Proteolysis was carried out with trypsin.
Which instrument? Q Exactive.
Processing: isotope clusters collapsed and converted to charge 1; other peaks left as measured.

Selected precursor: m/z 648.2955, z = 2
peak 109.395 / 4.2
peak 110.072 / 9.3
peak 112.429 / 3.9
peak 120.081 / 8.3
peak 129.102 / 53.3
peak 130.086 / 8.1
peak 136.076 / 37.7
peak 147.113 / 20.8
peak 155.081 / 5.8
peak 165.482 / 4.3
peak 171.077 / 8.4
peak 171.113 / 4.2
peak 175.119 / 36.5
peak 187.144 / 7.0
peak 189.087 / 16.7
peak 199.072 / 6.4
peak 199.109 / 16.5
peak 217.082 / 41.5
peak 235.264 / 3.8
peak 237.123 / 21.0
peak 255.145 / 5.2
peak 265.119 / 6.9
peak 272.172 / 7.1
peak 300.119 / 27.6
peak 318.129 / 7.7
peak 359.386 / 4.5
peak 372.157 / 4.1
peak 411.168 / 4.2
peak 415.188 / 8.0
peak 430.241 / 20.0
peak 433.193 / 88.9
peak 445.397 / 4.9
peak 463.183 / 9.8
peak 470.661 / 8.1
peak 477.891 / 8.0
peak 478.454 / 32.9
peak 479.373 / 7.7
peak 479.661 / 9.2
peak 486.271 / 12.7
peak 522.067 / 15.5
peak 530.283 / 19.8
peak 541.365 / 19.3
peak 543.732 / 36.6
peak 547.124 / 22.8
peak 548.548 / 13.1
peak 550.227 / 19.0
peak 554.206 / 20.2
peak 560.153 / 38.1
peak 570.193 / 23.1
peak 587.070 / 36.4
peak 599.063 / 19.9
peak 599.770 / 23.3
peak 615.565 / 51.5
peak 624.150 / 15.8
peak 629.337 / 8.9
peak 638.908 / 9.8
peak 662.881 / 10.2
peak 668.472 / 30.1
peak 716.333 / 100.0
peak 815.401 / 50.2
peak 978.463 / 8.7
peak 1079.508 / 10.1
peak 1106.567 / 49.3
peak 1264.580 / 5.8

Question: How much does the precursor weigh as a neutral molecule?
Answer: Mass (neutral) 1294.576 Da, computed as (m/z − 1.00728) × 2.

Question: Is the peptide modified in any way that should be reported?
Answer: No modifications to list.

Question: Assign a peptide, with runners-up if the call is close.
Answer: SETYVGNDASPR - confident

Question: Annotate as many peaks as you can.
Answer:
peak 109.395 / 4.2 n/a
peak 110.072 / 9.3 n/a
peak 112.429 / 3.9 n/a
peak 120.081 / 8.3 n/a
peak 129.102 / 53.3 n/a
peak 130.086 / 8.1 n/a
peak 136.076 / 37.7 immonium Y
peak 147.113 / 20.8 n/a
peak 155.081 / 5.8 n/a
peak 165.482 / 4.3 n/a
peak 171.077 / 8.4 n/a
peak 171.113 / 4.2 n/a
peak 175.119 / 36.5 y1+
peak 187.144 / 7.0 n/a
peak 189.087 / 16.7 a2+
peak 199.072 / 6.4 b2-H2O+
peak 199.109 / 16.5 n/a
peak 217.082 / 41.5 b2+
peak 235.264 / 3.8 n/a
peak 237.123 / 21.0 n/a
peak 255.145 / 5.2 y2-NH3+
peak 265.119 / 6.9 n/a
peak 272.172 / 7.1 y2+
peak 300.119 / 27.6 b3-H2O+
peak 318.129 / 7.7 b3+
peak 359.386 / 4.5 n/a
peak 372.157 / 4.1 n/a
peak 411.168 / 4.2 n/a
peak 415.188 / 8.0 n/a
peak 430.241 / 20.0 y4+
peak 433.193 / 88.9 n/a
peak 445.397 / 4.9 n/a
peak 463.183 / 9.8 b4-H2O+
peak 470.661 / 8.1 n/a
peak 477.891 / 8.0 n/a
peak 478.454 / 32.9 n/a
peak 479.373 / 7.7 n/a
peak 479.661 / 9.2 n/a
peak 486.271 / 12.7 n/a
peak 522.067 / 15.5 n/a
peak 530.283 / 19.8 n/a
peak 541.365 / 19.3 n/a
peak 543.732 / 36.6 n/a
peak 547.124 / 22.8 n/a
peak 548.548 / 13.1 n/a
peak 550.227 / 19.0 n/a
peak 554.206 / 20.2 n/a
peak 560.153 / 38.1 n/a
peak 570.193 / 23.1 n/a
peak 587.070 / 36.4 n/a
peak 599.063 / 19.9 n/a
peak 599.770 / 23.3 n/a
peak 615.565 / 51.5 n/a
peak 624.150 / 15.8 n/a
peak 629.337 / 8.9 n/a
peak 638.908 / 9.8 n/a
peak 662.881 / 10.2 n/a
peak 668.472 / 30.1 n/a
peak 716.333 / 100.0 y7+
peak 815.401 / 50.2 y8+
peak 978.463 / 8.7 y9+
peak 1079.508 / 10.1 y10+
peak 1106.567 / 49.3 n/a
peak 1264.580 / 5.8 n/a

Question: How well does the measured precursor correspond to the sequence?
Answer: With a calculated m/z of 648.2968, the error comes to -1.9 ppm.

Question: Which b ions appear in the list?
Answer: b2 and b3.

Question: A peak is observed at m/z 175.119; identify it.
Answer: m/z 175.119 represents y1+, namely the last residue (R), charge 1+.